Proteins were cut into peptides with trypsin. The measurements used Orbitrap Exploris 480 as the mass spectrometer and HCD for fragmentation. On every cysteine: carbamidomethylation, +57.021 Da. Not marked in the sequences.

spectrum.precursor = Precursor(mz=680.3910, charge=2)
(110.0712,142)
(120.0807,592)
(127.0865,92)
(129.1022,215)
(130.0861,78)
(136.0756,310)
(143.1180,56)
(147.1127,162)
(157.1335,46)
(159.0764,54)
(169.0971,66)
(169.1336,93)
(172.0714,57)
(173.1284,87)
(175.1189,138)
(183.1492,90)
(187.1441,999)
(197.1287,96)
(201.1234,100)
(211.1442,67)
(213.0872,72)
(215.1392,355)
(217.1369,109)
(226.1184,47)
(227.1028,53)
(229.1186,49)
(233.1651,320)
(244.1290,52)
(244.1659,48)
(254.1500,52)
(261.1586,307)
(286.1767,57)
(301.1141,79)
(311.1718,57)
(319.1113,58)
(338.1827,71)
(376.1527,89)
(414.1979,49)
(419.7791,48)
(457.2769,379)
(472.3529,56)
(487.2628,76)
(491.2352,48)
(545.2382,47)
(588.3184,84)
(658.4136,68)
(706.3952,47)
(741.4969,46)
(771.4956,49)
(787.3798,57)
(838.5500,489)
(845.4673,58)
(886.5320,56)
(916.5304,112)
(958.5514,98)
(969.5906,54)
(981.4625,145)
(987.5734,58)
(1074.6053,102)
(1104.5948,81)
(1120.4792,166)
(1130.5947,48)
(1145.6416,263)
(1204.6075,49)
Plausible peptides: {"TIASTDLADLLVK": "very strong"}
Modifications: none
Chemical formula: C60H106N14O21
Error: +1.3 ppm
Intensity explained: 32%
Bond coverage: 8 of 12
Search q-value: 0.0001
Precursor neutral mass: 1358.767 Da
What each peak is: 147.1127 = y1, 472.3529 = y4, 658.4136 = y6, 771.4956 = y7, 886.5320 = y8, 987.5734 = y9, 1074.6053 = y10, 1145.6416 = y11, 215.1392 = b2, 286.1767 = b3, 129.1022 = y1-H2O, 130.0861 = y1-NH3, 197.1287 = b2-H2O, 187.1441 = a2